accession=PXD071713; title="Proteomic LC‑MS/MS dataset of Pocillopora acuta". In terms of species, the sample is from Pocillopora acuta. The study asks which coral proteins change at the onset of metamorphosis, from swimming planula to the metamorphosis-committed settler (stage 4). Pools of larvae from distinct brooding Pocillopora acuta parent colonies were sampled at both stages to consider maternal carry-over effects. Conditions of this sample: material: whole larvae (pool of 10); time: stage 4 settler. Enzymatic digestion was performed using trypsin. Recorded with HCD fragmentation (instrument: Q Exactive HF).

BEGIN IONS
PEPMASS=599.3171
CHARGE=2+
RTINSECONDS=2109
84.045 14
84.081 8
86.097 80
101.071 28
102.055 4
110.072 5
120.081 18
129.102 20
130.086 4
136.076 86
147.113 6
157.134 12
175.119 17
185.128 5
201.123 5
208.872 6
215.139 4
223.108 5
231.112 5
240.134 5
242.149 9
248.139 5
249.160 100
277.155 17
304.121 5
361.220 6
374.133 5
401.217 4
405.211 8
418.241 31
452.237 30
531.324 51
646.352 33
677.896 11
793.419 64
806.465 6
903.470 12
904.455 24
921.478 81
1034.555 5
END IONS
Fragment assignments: 84.045 -> imm Q-NH3, 86.097 -> imm L/I, 101.071 -> imm Q, 120.081 -> imm F, 136.076 -> imm Y, 175.119 -> y1, 242.149 -> internal IQ, 249.160 -> a2, 277.155 -> b2, 361.220 -> y3, 401.217 -> y4-NH3, 405.211 -> b3, 418.241 -> y4, 452.237 -> y8-H2O++, 531.324 -> y5, 646.352 -> y6, 793.419 -> y7, 903.470 -> y8-H2O, 904.455 -> y8-NH3, 921.478 -> y8, 1034.555 -> y9
ID: YIQFDLGSVR
Conf.: confident, 99%
Modified residues: none | Molecular formula: C55H84N14O16 | Mass error: +0.6 ppm | Bond coverage: 8 of 9 | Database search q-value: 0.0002 | Observed mass: 1196.620 Da | Order not shown by the fragments: S8-V9